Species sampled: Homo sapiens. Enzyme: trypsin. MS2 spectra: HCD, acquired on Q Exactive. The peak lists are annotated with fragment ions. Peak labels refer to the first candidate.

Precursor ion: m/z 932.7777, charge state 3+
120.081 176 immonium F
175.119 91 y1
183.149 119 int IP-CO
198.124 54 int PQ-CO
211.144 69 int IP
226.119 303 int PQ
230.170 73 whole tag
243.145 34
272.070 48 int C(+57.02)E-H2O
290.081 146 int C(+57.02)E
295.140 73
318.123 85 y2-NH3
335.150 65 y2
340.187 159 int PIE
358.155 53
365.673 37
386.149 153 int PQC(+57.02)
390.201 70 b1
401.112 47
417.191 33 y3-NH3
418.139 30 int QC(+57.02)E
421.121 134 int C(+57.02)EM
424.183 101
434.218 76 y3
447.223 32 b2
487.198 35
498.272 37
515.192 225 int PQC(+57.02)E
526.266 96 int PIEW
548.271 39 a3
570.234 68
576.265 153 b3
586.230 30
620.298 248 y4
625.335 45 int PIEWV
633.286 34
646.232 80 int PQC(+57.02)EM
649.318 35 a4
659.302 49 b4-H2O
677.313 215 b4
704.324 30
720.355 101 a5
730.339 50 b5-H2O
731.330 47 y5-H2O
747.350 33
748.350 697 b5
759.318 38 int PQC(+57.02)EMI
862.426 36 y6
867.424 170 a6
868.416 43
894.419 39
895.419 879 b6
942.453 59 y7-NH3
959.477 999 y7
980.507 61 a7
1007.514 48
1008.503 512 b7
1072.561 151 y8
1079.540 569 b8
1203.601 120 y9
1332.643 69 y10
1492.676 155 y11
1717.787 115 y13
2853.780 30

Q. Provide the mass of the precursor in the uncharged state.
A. Subtract 1.00728 from the m/z and multiply the result by 3: 2795.311 Da.

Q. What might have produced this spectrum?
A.
#1 (+229.16)-C(+57.02)GETAFIAPQC(+57.02)EMIPIEWVC(+57.02)R (99%)

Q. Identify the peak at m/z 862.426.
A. At m/z 862.426: y6, corresponding to the last 6 residues (IEWVCR), charge 1+.

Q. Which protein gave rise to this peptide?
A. Bifunctional phosphoribosylaminoimidazole carboxylase/phosphoribosylaminoimidazole succinocarboxamide synthetase (PAICS, P22234), residues 81 to 101.

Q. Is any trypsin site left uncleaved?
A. There are none.

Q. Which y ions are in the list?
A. y1, y2, y3, y4, y6, y7, y8, y9, y10, y11 and y13.